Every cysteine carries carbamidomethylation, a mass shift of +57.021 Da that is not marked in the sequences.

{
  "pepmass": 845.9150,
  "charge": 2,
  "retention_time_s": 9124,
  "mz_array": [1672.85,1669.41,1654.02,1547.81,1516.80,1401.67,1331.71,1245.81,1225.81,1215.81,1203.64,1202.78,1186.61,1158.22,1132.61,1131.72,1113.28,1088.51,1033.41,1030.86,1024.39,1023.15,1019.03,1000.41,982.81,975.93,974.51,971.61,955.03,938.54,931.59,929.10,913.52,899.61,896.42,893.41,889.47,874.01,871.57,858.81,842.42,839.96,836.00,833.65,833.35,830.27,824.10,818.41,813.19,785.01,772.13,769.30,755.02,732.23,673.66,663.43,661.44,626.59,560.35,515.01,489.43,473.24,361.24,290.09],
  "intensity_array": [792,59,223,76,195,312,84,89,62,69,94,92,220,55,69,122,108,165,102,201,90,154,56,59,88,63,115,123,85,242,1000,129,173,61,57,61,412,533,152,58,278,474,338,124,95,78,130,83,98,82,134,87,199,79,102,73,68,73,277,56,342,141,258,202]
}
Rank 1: EVMSTLVEEIAQADR
Confidence in the match: 0.99
Mods: none
Mass error: -5.3 ppm
Explained intensity: 36%
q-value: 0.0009
From protein: NADH-quinone oxidoreductase (dnl_18600, A0A975GFR6)
Location: 46-60
Species: Desulfonema limicola
Observed mass: 1689.815 Da
Assignments: 931.59 (y8), 889.47 (b8), 489.43 (y4), 1401.67 (b13), 560.35 (y5), 361.24 (y3), 290.09 (y2), 1516.80 (b14), 913.52 (y8-H2O), 871.57 (b8-H2O), 1131.72 (b10), 673.66 (y6), 1202.78 (b11), 1331.71 (y12), 1132.61 (b10 isotope), 661.44 (b6), 1000.41 (b9-H2O)

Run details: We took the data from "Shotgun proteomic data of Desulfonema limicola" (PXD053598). The sample under study is from Desulfonema limicola str. Jadebusen. Recorded for this sample: strain: Jadebusen; material: cells; extract: whole-cell urea/thiourea lysate, tryptic in-solution digest (shotgun). Cleavage enzyme: trypsin. Note that the instrument was Bruker Daltonics amaZon series. Fragments were measured at unit resolution, so match them within 0.5 m/z.